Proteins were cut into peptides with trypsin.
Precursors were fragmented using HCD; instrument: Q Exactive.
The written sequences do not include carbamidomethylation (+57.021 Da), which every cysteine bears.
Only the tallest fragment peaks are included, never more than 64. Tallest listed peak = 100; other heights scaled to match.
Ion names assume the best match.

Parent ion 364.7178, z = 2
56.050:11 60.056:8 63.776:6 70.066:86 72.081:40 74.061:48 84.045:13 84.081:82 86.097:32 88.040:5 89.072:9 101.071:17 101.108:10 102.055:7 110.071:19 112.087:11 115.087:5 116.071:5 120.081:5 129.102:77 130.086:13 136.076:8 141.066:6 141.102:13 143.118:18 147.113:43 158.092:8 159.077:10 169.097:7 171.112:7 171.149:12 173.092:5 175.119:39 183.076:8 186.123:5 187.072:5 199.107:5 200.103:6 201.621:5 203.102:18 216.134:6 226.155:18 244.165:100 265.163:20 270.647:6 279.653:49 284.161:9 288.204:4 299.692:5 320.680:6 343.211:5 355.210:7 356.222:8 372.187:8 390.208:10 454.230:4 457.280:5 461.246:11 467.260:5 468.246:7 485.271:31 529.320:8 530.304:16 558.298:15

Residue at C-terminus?
Lysine (K)

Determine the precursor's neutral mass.
727.421 Da, found by subtracting 1.00728 from the m/z and multiplying the difference by 2.

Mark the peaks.
mz,ion
147.113,y1+
244.165,y2+
186.123,b2+
485.271,b5+
129.102,y1-H2O+
130.086,y1-NH3+
226.155,y2-H2O+
169.097,b2-NH3+
467.260,b5-H2O+
468.246,b5-NH3+
101.108,a1+
457.280,a5+
70.066,P immonium
84.081,K-NH3 immonium
86.097,L/I immonium
88.040,D immonium

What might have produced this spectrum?
KGALDPK
ID confidence: 0.85
Other candidates: -

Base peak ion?
At m/z 244.165 the ion is y2+, which denotes the last 2 residues (PK), charge 1+.

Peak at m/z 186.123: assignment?
Ion: b2+. m/z: 186.123. Corresponds to the first 2 residues (KG), charge 1+.